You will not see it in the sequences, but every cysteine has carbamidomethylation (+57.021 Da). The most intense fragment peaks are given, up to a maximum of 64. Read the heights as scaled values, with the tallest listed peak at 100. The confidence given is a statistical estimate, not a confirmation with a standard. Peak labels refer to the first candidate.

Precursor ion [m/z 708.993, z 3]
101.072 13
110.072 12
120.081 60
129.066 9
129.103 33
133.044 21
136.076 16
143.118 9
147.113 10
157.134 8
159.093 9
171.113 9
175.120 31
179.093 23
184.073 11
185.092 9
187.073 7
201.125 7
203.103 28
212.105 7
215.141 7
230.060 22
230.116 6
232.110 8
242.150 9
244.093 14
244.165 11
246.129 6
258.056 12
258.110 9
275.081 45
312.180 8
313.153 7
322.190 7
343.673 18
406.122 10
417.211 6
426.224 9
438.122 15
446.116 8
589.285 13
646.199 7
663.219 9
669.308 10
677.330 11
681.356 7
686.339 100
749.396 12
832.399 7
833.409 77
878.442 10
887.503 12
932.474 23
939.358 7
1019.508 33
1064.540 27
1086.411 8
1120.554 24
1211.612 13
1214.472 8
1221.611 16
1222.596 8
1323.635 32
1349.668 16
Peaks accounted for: 175.120 (y1 +R), 312.180 (y2 +H), 426.224 (y3 +N), 589.285 (y4 +Y), 686.339 (y5 +P), 343.673 (y5²⁺), 833.409 (y6 +F), 417.211 (y6²⁺), 932.474 (y7 +V), 1019.508 (y8 +S), 1120.554 (y9 +T), 1221.611 (y10 +T), 1349.668 (y12 +GA), 275.081 (b2 +CN), 406.122 (b3 +M), 663.219 (b6 +GAE), 669.308 (y5-NH3), 258.056 (b2-NH3), 446.116 (b4-NH3), 646.199 (b6-NH3), 133.044 (a1), 101.072 (GA-CO internal), 129.066 (GA internal), 143.118 (IG-CO internal), 171.113 (IG internal), 185.092 (TT-H2O internal), 203.103 (TT internal), 212.105 (GAT-H2O internal), 230.116 (GAT internal), 242.150 (IGA internal), 258.110 (GAE internal), 110.072 (immonium H), 120.081 (immonium F), 136.076 (immonium Y)
Candidate: CNMGAEIGATTSVFPYNHR
Probability correct: 99%
PTMs: only the fixed ones
Monoisotopic mass: 2123.9517 Da
Share of listed intensity explained: 65%
Bond coverage: 14 of 18
From protein: Aconitate hydratase, mitochondrial (ACO2, Q99798)
Precursor neutral mass: 2123.957 Da
Order not shown by the fragments: C1-N2, G4-E6, G8-A9

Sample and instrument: Species sampled: Homo sapiens. Recorded for this sample: material: liver tissue; method: LC-MS/MS, Q Exactive HF. MS/MS fragmentation: HCD.